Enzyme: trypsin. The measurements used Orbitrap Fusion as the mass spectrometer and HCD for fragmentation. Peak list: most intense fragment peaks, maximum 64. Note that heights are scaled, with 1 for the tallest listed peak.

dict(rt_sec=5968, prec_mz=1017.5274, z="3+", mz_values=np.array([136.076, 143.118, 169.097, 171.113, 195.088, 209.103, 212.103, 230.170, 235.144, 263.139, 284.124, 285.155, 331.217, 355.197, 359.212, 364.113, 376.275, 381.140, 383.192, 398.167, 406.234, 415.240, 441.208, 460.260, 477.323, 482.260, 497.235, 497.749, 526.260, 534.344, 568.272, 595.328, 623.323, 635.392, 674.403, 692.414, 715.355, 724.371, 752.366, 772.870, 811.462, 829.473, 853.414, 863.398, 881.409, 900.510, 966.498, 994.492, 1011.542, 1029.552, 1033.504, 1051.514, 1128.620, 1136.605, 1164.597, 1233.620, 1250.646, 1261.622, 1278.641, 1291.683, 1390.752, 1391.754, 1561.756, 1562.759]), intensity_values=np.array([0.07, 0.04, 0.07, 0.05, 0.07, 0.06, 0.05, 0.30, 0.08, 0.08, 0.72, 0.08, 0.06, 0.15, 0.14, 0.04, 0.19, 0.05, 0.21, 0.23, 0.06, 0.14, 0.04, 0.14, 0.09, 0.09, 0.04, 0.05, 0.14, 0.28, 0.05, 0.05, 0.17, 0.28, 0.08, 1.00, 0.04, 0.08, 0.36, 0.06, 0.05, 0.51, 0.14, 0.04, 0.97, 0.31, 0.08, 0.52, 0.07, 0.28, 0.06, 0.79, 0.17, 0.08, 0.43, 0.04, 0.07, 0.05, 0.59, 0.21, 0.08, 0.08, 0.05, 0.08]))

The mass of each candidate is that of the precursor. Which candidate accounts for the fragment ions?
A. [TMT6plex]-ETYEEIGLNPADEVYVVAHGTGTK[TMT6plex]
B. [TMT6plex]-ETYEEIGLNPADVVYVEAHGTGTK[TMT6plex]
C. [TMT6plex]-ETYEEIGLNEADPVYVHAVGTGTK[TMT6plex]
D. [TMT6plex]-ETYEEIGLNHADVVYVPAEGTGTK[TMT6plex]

[TMT6plex]-ETYEEIGLNPADVVYVEAHGTGTK[TMT6plex], option B. Matches (b and y ions) = 18 for A, 22 for B, 14 for C and 14 for D.

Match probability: 99%
Fragment ions: 136.076 imm. Y | 143.118 internal-IG-CO | 169.097 internal-PA | 171.113 internal-IG | 195.088 internal-HG | 209.103 internal-AH | 212.103 internal-NP | 230.170 intact tag | 235.144 internal-VY-CO | 263.139 internal-VY | 284.124 internal-PAD | 285.155 internal-GLN | 331.217 a1 | 359.212 b1 | 376.275 y1 | 383.192 internal-PADV | 398.167 internal-NPAD | 406.234 y6-H2O++ | 415.240 y6++ | 460.260 b2 | 477.323 y2 | 482.260 internal-PADVV | 534.344 y3 | 595.328 a3 | 623.323 b3 | 635.392 y4 | 674.403 y5-H2O | 692.414 y5 | 724.371 a4 | 752.366 b4 | 811.462 y6-H2O | 829.473 y6 | 853.414 a5 | 863.398 b5-H2O | 881.409 b5 | 900.510 y7 | 966.498 a6 | 994.492 b6 | 1029.552 y8 | 1033.504 b7-H2O | 1051.514 b7 | 1128.620 y9 | 1136.605 a8 | 1164.597 b8 | 1250.646 a9 | 1261.622 b9-NH3 | 1278.641 b9 | 1291.683 y10 | 1390.752 y11 | 1391.754 y11 isotope | 1561.756 b12 | 1562.759 b12 isotope